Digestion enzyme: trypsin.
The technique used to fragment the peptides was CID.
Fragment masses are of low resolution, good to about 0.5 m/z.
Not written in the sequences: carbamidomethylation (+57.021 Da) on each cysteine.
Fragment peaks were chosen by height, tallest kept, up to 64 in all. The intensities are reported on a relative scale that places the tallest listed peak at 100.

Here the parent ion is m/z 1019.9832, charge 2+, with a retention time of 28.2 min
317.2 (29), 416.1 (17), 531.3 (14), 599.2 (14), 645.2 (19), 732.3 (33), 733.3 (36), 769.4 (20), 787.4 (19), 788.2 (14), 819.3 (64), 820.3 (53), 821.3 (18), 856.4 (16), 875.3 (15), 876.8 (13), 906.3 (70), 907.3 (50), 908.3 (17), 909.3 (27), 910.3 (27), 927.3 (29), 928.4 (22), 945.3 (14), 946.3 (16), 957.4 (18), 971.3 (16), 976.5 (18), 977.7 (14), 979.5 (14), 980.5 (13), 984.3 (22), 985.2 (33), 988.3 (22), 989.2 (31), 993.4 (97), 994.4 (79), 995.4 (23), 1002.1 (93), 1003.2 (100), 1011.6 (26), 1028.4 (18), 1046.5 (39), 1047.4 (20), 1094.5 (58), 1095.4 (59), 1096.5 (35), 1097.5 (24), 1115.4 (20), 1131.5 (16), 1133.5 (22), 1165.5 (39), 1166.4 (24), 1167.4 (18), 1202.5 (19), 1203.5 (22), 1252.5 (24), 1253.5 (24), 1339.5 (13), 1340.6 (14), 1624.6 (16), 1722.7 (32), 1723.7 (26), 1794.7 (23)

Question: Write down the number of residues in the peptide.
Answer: 21 amino acid residues.

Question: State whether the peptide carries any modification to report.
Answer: The answer is no.

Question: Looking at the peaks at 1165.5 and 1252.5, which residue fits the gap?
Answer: Measured gap 87.0 versus residue mass 87.0: a match to serine (S).

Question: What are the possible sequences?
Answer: AVVAEETSSATSSSSNDVAAR
Match probability: 99%
Lower-ranked matches: none

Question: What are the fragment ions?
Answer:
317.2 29 y3
416.1 17 y4
531.3 14 y5
599.2 14 b6
645.2 19 y6
732.3 33 y7
733.3 36 ?
769.4 20 b8-H2O
787.4 19 b8
788.2 14 ?
819.3 64 y8
820.3 53 ?
821.3 18 ?
856.4 16 b9-H2O
875.3 15 ?
876.8 13 ?
906.3 70 y9
907.3 50 y9 13C
908.3 17 ?
909.3 27 ?
910.3 27 ?
927.3 29 b10-H2O
928.4 22 b10-H2O 13C
945.3 14 b10
946.3 16 ?
957.4 18 ?
971.3 16 ?
976.5 18 ?
977.7 14 ?
979.5 14 ?
980.5 13 ?
984.3 22 ?
985.2 33 ?
988.3 22 ?
989.2 31 ?
993.4 97 y10
994.4 79 ?
995.4 23 ?
1002.1 93 ?
1003.2 100 ?
1011.6 26 ?
1028.4 18 b11-H2O
1046.5 39 b11
1047.4 20 b11 13C
1094.5 58 y11
1095.4 59 ?
1096.5 35 ?
1097.5 24 ?
1115.4 20 ?
1131.5 16 ?
1133.5 22 b12
1165.5 39 y12
1166.4 24 y12 13C
1167.4 18 ?
1202.5 19 b13-H2O
1203.5 22 ?
1252.5 24 y13
1253.5 24 ?
1339.5 13 y14
1340.6 14 ?
1624.6 16 ?
1722.7 32 b18
1723.7 26 b18 13C
1794.7 23 ?

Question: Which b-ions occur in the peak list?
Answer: b6, b8, b10, b11, b12 and b18.

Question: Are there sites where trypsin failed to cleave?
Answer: No missed cleavages.

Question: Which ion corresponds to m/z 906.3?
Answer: For m/z 906.3, the assignment is y9: the last 9 residues (SSSNDVAAR), charge 1+.